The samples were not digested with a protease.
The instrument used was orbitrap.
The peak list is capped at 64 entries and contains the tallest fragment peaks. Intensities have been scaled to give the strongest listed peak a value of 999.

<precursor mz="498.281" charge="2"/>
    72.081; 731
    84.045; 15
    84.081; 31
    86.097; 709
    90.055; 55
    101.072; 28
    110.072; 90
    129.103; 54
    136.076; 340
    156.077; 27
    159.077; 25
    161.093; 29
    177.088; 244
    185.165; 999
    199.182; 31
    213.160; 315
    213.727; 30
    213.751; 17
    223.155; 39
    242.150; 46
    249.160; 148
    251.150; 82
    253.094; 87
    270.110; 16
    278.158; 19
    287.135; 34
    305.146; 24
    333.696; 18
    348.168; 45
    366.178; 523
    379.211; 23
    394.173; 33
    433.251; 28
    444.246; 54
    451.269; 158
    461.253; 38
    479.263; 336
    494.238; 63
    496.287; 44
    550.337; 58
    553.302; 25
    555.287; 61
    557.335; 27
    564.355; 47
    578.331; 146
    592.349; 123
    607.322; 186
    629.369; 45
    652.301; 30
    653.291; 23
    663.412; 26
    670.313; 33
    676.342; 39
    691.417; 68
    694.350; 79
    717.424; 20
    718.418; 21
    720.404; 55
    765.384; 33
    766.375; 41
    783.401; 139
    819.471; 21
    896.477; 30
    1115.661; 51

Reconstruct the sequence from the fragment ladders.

The precursor sits at m/z 498.281 with charge 2+, so the neutral mass is 994.547 Da.

y series (read from the C-terminus; start 19.018, water plus a proton):
y1 90.055: +71.037 = A
y2 177.088: +87.033 = S
y3 305.146: +128.058 = Q
y5 555.287: +250.141 = maybe H + L/I; order not shown
y6 670.313: +115.026 = D
y7 783.401: +113.088 = L/I
y8 896.477: +113.076 = L/I
Whole peptide (MH+) minus the last y ion: 99.08 = V

b ions: N-terminus first, starting mass one proton (1.007):
b2 213.160: +212.153 = maybe L/I + V; order not shown
b(n) 578.331: +365.171 = a stretch that the mass alone does not identify
b(n) 691.417: +113.086 = L/I
b(n) 819.471: +128.054 = Q
Gap between the last b ion and the whole peptide (MH+, less water): 158.07 = maybe A + S, or G + T; order not shown

Between the cleavages of b 578.331 and y 555.287, by the precursor mass: 137.06 = H

Peptide: VLLDHIQSA | calculated mass: 994.545 Da. Caveat: nothing in these steps tells L from I.

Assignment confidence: almost certain, 99%
Peak annotations:
185.165: a2
72.081: V immonium
86.097: L/I immonium
366.178: int. LDH
479.263: int. LLDH
213.160: b2
177.088: y2
578.331: b5
783.401: y7
110.072: H immonium
253.094: int. DH
251.150: int. HI
691.417: b6
494.238: int. DHIQ
555.287: y5
550.337: a5
90.055: y1
242.150: int. IQ
766.375: y7-NH3
223.155: int. HI-CO
287.135: y3-H2O
670.313: y6
765.384: y7-H2O
652.301: y6-H2O
896.477: y8
101.072: Q immonium
159.077: y2-H2O
305.146: y3
379.211: int. HIQ
653.291: y6-NH3
819.471: b7
84.045: Q-NH3 immonium